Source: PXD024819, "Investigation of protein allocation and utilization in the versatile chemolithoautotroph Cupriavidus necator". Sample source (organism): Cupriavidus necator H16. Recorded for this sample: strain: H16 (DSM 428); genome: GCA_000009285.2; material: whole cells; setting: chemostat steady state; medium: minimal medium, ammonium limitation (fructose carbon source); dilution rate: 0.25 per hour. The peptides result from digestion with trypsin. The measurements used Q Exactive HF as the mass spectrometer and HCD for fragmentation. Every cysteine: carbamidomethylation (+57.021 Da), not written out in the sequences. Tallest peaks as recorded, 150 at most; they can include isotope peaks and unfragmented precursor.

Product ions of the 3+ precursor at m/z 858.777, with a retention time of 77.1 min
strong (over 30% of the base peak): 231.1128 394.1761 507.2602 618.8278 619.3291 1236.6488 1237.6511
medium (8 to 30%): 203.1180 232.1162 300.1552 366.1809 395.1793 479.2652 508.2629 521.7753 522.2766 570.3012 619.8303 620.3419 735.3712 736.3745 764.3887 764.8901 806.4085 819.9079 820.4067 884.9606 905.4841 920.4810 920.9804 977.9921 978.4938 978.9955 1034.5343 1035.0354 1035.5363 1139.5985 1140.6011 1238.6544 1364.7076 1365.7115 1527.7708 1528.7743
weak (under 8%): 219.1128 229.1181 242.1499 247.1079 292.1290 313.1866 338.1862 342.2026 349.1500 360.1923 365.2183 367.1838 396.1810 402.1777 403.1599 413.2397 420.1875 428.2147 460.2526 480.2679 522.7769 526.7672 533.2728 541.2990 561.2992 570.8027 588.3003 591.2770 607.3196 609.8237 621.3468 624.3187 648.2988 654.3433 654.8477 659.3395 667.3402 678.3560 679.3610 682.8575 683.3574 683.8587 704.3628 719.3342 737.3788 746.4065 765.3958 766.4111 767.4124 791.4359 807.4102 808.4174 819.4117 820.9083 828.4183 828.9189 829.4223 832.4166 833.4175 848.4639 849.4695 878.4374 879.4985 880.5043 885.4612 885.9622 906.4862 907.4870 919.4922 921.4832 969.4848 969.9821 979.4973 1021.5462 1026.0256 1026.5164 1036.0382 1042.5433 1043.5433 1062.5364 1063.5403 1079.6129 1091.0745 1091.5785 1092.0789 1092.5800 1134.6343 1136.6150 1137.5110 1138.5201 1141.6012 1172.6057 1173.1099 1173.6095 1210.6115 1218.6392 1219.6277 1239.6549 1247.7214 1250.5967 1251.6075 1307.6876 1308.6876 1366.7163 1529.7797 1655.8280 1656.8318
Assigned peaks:
460.2526: y4
607.3196: y5
678.3560: y6
791.4359: y7
848.4639: y8
905.4841: y9
1042.5433: y10
521.7753: y10^2+
1139.5985: y11
570.3012: y11^2+
1236.6488: y12
618.8278: y12^2+
1307.6876: y13
654.3433: y13^2+
1364.7076: y14
682.8575: y14^2+
1527.7708: y15
764.3887: y15^2+
1655.8280: y16
828.4183: y16^2+
884.9606: y17^2+
920.4810: y18^2+
977.9921: y19^2+
1034.5343: y20^2+
1091.0745: y21^2+
1172.6057: y22^2+
231.1128: b2
394.1761: b3
507.2602: b4
620.3419: b5
735.3712: b6
806.4085: b7
919.4922: b8
1210.6115: b10
561.2992: y11-18^2+
1218.6392: y12-18
1219.6277: y12-17
609.8237: y12-18^2+
819.4117: y16-18^2+
819.9079: y16-17^2+
969.4848: y19-17^2+
1026.0256: y20-17^2+
203.1180: a2
366.1809: a3
479.2652: a4
219.1128: internal AF
229.1181: internal LD
242.1499: internal LQ
292.1290: internal QY
300.1552: internal LDA
313.1866: internal ALQ
342.2026: internal LLD
349.1500: internal QYG
413.2397: internal LLDA
420.1875: internal QYGA
428.2147: internal DALQ
232.1162: b2 13C
367.1838: a3 13C
395.1793: b3 13C
396.1810: b3 13C2
480.2679: a4 13C
508.2629: b4 13C
522.2766: y10^2+ 13C
522.7769: y10^2+ 13C2
570.8027: y11^2+ 13C
619.3291: y12^2+ 13C
619.8303: y12^2+ 13C2
621.3468: b5 13C
654.8477: y13^2+ 13C
679.3610: y6 13C
683.3574: y14^2+ 13C
683.8587: y14^2+ 13C2
736.3745: b6 13C
737.3788: b6 13C2
764.8901: y15^2+ 13C
765.3958: y15^2+ 13C2
807.4102: b7 13C
808.4174: b7 13C2
820.4067: y16-17^2+ 13C
820.9083: y16-17^2+ 13C2
828.9189: y16^2+ 13C
829.4223: y16^2+ 13C2
849.4695: y8 13C
885.4612: y17^2+ 13C
885.9622: y17^2+ 13C2
906.4862: y9 13C
907.4870: y9 13C2
920.9804: y18^2+ 13C
921.4832: y18^2+ 13C2
969.9821: y19-17^2+ 13C
978.4938: y19^2+ 13C
978.9955: y19^2+ 13C2
979.4973: y19^2+ 13C3
1035.0354: y20^2+ 13C
1035.5363: y20^2+ 13C2
1036.0382: y20^2+ 13C3
1043.5433: y10 13C
1091.5785: y21^2+ 13C
1092.0789: y21^2+ 13C2
1092.5800: y21^2+ 13C3
1140.6011: y11 13C
1141.6012: y11 13C2
1173.1099: y22^2+ 13C
1173.6095: y22^2+ 13C2
1237.6511: y12 13C
1238.6544: y12 13C2
1239.6549: y12 13C3
1308.6876: y13 13C
1365.7115: y14 13C
1366.7163: y14 13C2
1528.7743: y15 13C
1529.7797: y15 13C2
1656.8318: y16 13C
Top hit: [Delta:H(2)C(2)]-FGYLLDALQYGAPPHGGLAFGLDR (prob. 90%)
Modifications: an acetaldehyde adduct on the N-terminus; Monoisotopic mass: 2573.3067 Da; Share of listed intensity explained: 93%; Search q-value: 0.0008; Protein match: Aspartate--tRNA(Asp/Asn) ligase (aspS, Q0KEG8); Protein positions: 524-547; Protein's organism: Cupriavidus necator; Observed mass: 2573.309 Da